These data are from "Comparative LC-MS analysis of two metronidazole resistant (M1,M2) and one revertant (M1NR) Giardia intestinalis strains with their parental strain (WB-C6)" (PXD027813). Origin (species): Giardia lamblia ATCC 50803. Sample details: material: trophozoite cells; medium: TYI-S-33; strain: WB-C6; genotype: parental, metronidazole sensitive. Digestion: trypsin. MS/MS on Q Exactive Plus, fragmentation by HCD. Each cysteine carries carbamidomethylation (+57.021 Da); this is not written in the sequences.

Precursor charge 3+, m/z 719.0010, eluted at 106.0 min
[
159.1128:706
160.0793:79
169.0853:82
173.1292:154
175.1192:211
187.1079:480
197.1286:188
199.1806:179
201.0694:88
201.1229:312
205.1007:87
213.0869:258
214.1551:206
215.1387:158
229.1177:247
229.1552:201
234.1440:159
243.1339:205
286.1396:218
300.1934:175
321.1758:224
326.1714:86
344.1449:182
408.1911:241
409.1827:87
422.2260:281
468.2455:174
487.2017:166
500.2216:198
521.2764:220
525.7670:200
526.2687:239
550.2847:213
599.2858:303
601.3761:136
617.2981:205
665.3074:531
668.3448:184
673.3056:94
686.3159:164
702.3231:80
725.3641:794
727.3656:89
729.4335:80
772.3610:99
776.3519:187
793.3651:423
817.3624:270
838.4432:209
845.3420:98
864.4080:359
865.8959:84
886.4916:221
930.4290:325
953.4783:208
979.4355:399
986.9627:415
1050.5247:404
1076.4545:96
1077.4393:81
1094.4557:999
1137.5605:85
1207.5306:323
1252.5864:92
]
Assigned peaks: a2 at 205.1007, y2 at 234.1440, int(VDA) at 286.1396, y3 at 321.1758, int(IDD) at 344.1449, y4 at 422.2260, b5-H2O at 500.2216, y5 at 550.2847, b6-H2O at 599.2858, b6 at 617.2981, y6 at 665.3074, y7-NH3 at 776.3519, y7 at 793.3651, b8-H2O at 817.3624, y8 at 864.4080, b9-H2O at 930.4290, y9 at 979.4355, y10-H2O at 1076.4545, y10-NH3 at 1077.4393, y10 at 1094.4557, y11 at 1207.5306
Top candidate: MTVDAVMSLIDDAQDQTSSK - 99%
Calculated monoisotopic mass: 2153.9821 Da
Matched intensity: 41%
Cleavages seen: 11 of 19
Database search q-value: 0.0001
Protein: T-complex protein 1 subunit eta (GL50803_0016124, A8BBI5)
Residues: 189-208
Neutral mass: 2153.981 Da
Order not shown by the fragments: M1-V6, M7-L9, S19-K20